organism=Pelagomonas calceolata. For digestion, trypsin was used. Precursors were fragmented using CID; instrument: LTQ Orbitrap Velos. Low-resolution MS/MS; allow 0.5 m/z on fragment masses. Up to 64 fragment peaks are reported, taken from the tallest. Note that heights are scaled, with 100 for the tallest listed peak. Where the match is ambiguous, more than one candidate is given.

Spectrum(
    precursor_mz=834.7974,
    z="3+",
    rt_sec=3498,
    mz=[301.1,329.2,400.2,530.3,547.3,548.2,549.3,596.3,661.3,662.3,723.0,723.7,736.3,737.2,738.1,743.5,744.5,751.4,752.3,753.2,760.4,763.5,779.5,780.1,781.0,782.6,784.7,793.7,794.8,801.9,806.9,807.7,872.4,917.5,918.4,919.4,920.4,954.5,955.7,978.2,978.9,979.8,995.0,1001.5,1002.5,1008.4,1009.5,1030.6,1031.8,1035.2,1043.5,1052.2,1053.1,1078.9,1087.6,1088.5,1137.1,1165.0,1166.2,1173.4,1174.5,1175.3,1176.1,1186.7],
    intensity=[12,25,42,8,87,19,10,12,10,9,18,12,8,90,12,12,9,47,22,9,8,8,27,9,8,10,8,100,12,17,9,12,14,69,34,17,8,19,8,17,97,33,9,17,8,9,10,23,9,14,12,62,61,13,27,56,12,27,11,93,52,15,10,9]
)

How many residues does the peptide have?
A total of 19 residues.

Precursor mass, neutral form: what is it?
That works out to 2501.370 Da: (m/z − 1.00728) × 3.

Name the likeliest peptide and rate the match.
1. [+229.1629]-VAPVFEEGGK[+229.1629]LPGTDIMQR	confident

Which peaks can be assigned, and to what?
y4 547.3
y5 662.3
y6 763.5
y8 917.5
y11++ 723.0
y12++ 751.4
y15++ 954.5
y17++ 1052.2
y18++ 1087.6
b1 329.2
b2 400.2
b4 596.3
b5 743.5
b6 872.4
b7 1001.5
b10++ 737.2
b11++ 793.7
b15++ 978.9
b16++ 1035.2
b18++ 1165.0
y4-NH3 530.3
y9 or a8 1030.6
y4 13C 548.2
y8 13C 918.4
b7 13C 1002.5

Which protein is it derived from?
GYF domain-containing protein (PCAL00307_LOCUS4406, A0A7S3ZNW3), residues 133 to 151 (not unique: other genes encoding it, 1).

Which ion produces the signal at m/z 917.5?
The annotation at m/z 917.5 is y8, which stands for the last 8 residues (PGTDIMQR), charge 1+.

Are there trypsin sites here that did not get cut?
1 in total, after K10.